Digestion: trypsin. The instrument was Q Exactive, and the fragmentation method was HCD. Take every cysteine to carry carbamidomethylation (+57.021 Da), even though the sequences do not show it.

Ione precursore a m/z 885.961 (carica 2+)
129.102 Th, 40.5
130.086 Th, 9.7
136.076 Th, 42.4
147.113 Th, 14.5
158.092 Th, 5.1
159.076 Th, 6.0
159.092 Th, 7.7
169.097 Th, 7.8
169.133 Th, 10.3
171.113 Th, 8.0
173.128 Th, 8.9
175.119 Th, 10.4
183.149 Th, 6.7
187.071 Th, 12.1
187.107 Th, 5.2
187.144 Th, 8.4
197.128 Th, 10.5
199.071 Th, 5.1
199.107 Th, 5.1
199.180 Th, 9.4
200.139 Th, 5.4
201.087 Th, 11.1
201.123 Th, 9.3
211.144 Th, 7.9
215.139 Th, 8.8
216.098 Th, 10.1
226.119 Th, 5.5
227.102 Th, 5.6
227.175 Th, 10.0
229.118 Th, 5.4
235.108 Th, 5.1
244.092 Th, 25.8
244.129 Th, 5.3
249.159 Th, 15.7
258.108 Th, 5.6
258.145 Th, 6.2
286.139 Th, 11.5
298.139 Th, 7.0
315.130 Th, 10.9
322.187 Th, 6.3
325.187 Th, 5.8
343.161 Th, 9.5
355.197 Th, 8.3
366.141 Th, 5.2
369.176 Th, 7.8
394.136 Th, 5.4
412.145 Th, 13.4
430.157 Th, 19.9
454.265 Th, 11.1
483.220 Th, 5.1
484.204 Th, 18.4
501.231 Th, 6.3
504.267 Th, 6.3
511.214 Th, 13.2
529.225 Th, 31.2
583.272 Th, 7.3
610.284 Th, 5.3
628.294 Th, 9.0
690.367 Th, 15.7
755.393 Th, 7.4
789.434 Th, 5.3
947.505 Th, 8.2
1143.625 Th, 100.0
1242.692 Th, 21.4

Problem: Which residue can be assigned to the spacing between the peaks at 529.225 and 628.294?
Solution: Here the gap is 99.069, a match for valine (V) with its residue mass of 99.068.

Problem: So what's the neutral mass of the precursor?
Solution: First m/z − 1.00728, then × 2: 1769.907 Da.

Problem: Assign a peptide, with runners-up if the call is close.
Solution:
#1 GGEADVVPVSAVSVDELK (secure, 99%)

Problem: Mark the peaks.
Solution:
- y11, 1143.63
- y1-H2O, 129.10
- b6, 529.23
- b3, 244.09
- y12, 1242.69
- b5, 430.16
- y6, 690.37
- y1, 147.11
- b5-H2O, 412.15
- b6-H2O, 511.21
- int. GE, 187.07
- int. ADV, 286.14
- int. PVSAV, 454.27
- int. EA, 201.09
- b4, 315.13
- int. VP, 197.13
- int. VP-CO, 169.13
- a3, 216.10
- y1-NH3, 130.09
- b7, 628.29
- int. PVSA, 355.20
- y9, 947.51
- int. AV, 171.11
- int. VS-H2O, 169.10
- y4, 504.27
- a6, 501.23
- int. VSA, 258.15
- int. SA, 159.08
- int. GEA, 258.11
- b7-H2O, 610.28
- y7, 789.43
- int. VS, 187.11